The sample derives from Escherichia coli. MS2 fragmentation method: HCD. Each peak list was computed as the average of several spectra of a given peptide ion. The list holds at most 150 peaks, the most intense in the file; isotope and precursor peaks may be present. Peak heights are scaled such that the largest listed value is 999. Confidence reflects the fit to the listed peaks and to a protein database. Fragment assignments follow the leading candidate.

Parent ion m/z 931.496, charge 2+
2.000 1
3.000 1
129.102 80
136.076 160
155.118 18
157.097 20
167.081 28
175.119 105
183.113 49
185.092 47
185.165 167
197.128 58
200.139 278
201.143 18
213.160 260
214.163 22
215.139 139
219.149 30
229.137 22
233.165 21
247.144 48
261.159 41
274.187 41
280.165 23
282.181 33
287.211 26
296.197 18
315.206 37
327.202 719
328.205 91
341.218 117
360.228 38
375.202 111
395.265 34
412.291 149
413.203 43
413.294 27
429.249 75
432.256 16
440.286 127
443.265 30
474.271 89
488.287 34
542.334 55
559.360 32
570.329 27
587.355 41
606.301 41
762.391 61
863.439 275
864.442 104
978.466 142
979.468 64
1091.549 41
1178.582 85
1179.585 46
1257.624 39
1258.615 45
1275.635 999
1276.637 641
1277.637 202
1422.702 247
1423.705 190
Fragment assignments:
internal GV-CO: 129.102
internal GV: 157.097
internal PS-H2O: 167.081
y1: 175.119
internal PS: 185.092
a2: 185.165
b2: 213.160
b2 13C: 214.163
internal IF-CO: 233.165
internal IF: 261.159
y2: 274.187
b3: 327.202
b3 13C: 328.205
internal LNI: 341.218
internal NIF: 375.202
a4: 412.291
internal PSID: 413.203
a4 13C: 413.294
y4: 432.256
b4: 440.286
internal LNIF: 488.287
a5: 559.360
b5-NH3: 570.329
b5: 587.355
y6: 606.301
y8: 762.391
y9: 863.439
y9 13C: 864.442
y10: 978.466
y10 13C: 979.468
y11: 1091.549
y12: 1178.582
y12 13C: 1179.585
y13-H2O: 1257.624
y13-NH3: 1258.615
y13: 1275.635
y13 13C: 1276.637
y13 13C2: 1277.637
y14: 1422.702
y14 13C: 1423.705
Interpretation: VLNIFPSIDTGVCAASVR 0.99
Calculated mass: 1860.9768 Da
Bond coverage: 13 of 17
Taxon: Escherichia coli